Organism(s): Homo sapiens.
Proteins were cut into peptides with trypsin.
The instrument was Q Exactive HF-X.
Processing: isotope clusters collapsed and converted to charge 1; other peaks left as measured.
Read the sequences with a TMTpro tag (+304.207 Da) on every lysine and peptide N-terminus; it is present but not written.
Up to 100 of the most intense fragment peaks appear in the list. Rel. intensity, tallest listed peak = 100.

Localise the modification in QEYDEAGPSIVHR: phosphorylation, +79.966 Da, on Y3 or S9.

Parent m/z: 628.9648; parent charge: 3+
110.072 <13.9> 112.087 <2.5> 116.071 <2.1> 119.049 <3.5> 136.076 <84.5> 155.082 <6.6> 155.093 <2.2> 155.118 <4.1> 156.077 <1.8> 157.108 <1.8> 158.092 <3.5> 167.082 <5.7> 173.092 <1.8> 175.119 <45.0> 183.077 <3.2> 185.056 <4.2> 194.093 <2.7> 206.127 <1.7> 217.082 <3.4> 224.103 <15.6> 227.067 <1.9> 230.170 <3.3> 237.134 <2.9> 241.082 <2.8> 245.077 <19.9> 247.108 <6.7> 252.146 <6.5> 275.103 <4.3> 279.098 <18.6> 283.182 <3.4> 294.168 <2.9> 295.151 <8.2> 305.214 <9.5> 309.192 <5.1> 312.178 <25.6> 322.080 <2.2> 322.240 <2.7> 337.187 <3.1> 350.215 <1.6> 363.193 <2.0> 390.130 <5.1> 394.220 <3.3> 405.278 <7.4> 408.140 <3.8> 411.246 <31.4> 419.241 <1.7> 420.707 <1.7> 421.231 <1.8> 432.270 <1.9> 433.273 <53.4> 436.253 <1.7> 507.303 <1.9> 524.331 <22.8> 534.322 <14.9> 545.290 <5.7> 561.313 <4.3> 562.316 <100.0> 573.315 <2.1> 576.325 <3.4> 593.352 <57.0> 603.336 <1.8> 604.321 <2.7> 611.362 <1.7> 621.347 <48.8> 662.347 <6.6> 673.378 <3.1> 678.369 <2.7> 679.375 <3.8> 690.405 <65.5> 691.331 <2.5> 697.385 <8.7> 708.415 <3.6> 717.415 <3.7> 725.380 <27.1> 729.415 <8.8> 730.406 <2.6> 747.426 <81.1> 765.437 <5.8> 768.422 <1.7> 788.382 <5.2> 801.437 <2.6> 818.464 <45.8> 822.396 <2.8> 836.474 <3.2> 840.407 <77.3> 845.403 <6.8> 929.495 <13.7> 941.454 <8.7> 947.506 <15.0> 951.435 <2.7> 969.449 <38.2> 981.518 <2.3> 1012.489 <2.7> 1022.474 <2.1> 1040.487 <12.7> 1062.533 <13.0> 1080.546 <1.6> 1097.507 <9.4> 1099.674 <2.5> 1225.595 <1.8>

The assignment to S9 agrees with b3 at 725.380, b4 at 840.407 and b5 at 969.449, while the assignment to Y3 does not. The site of modification is S9; the peptide is QEYDEAGPS(+79.97)IVHR.

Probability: 99%
Annotated peaks:
| m/z | ion |
|---|---|
| 110.072 | imm(H) |
| 112.087 | imm(R-NH3) |
| 136.076 | imm(Y) |
| 155.082 | internal GP |
| 157.108 | y1-H2O |
| 158.092 | y1-NH3 |
| 175.119 | y1 |
| 206.127 | y3++ |
| 217.082 | internal DE-CO |
| 227.067 | internal DE-H2O |
| 237.134 | internal VH |
| 245.077 | internal DE |
| 279.098 | internal YD |
| 294.168 | y2-H2O |
| 295.151 | y2-NH3 |
| 305.214 | cleaved tag |
| 312.178 | y2 |
| 322.080 | internal GPS(+79.97) |
| 390.130 | internal EYD-H2O |
| 394.220 | y3-NH3 |
| 405.278 | a1 |
| 408.140 | internal EYD |
| 411.246 | y3 |
| 433.273 | b1 |
| 507.303 | y4-NH3 |
| 524.331 | y4 |
| 534.322 | a2 |
| 545.290 | b2-NH3 |
| 562.316 | b2 |
| 593.352 | y5-H3PO4 |
| 690.405 | y6-H3PO4 |
| 691.331 | y5 |
| 697.385 | a3 |
| 725.380 | b3 |
| 747.426 | y7-H3PO4 |
| 788.382 | y6 |
| 818.464 | y8-H3PO4 |
| 822.396 | b4-H2O |
| 840.407 | b4 |
| 845.403 | y7 |
| 941.454 | a5 |
| 947.506 | y9-H3PO4 |
| 951.435 | b5-H2O |
| 969.449 | b5 |
| 1012.489 | a6 |
| 1022.474 | b6-H2O |
| 1040.487 | b6 |
| 1062.533 | y10-H3PO4 |
| 1097.507 | b7 |
| 1225.595 | y11-H3PO4 |